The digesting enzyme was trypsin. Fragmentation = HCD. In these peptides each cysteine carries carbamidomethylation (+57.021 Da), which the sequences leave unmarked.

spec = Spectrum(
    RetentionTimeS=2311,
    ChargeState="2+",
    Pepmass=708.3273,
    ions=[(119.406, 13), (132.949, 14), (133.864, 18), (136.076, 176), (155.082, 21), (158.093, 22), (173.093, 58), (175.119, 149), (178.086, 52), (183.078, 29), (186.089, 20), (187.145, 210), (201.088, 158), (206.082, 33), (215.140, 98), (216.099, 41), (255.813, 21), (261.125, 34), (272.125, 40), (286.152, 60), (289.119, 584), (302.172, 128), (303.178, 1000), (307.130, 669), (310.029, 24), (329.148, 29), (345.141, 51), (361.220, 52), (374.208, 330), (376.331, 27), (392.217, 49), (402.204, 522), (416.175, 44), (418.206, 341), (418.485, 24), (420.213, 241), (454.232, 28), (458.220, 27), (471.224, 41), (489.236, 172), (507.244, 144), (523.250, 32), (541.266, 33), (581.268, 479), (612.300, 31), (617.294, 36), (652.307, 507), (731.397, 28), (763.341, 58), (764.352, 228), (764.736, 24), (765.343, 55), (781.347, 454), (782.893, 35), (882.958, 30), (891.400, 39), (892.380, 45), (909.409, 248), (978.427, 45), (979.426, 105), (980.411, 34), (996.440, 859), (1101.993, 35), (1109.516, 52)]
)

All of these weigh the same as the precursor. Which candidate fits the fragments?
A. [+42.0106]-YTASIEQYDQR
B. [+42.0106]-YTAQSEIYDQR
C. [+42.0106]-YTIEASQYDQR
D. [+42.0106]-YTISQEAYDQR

D
Count the b and y ions that match: 7 for A, 7 for B, 9 for C and 14 for D.

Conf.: 99%
Peak labels:
  303.178 y2
  996.440 y8
  307.130 b2
  289.119 b2-H2O
  402.204 b3-H2O
  652.307 y5
  581.268 y4
  781.347 y6
  418.206 y3
  909.409 y7
  420.213 b3
  764.352 b6
  187.145 TI-CO internal
  136.076 imm(Y)
  489.236 b4-H2O
  201.088 EA internal
  175.119 y1
  507.244 b4
  302.172 TIS internal
  215.140 TI internal
  286.152 y2-NH3
  173.093 EA-CO internal
  763.341 y6-H2O
  1109.516 y9
  178.086 a1
  345.141 SQE internal
  392.217 a3
  892.380 y7-NH3
  978.427 y8-H2O
  216.099 SQ internal
  891.400 y7-H2O
  617.294 b5-H2O
  206.082 b1
  183.078 EA-H2O internal
  329.148 QEA internal
  158.093 y1-NH3